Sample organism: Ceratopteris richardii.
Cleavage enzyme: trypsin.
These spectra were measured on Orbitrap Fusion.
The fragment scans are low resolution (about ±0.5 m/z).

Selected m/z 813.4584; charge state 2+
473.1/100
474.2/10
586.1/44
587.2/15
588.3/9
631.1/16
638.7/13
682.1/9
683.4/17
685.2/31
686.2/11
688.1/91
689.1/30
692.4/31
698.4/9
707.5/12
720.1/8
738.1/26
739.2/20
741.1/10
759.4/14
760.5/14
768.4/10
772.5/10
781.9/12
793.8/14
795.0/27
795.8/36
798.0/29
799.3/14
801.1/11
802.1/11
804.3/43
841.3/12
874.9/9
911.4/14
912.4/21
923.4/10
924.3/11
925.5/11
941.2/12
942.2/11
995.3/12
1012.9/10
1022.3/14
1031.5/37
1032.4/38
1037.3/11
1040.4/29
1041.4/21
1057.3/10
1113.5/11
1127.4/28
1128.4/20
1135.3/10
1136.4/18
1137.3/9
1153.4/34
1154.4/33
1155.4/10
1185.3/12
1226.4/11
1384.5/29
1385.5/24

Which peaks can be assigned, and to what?
473.1: y(4)
586.1: y(5)
685.2: y(6)
911.4: y(8)
1127.4: y(10)
1226.4: y(11)
1384.5: y(13)
941.2: b(9)
1040.4: b(10)
1153.4: b(11)
995.3: y(9)-NH3
923.4: b(9)-H2O
924.3: b(9)-NH3
1022.3: b(10)-H2O
1136.4: b(11)-NH3
804.3: p-H2O++
474.2: y(4) isotope
587.2: y(5) isotope
686.2: y(6) isotope
1041.4: b(10) isotope
1128.4: y(10) isotope
1137.3: b(11)-NH3 isotope
1385.5: y(13) isotope

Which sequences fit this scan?
1. LQSAVDTLIVIPNDK - 99%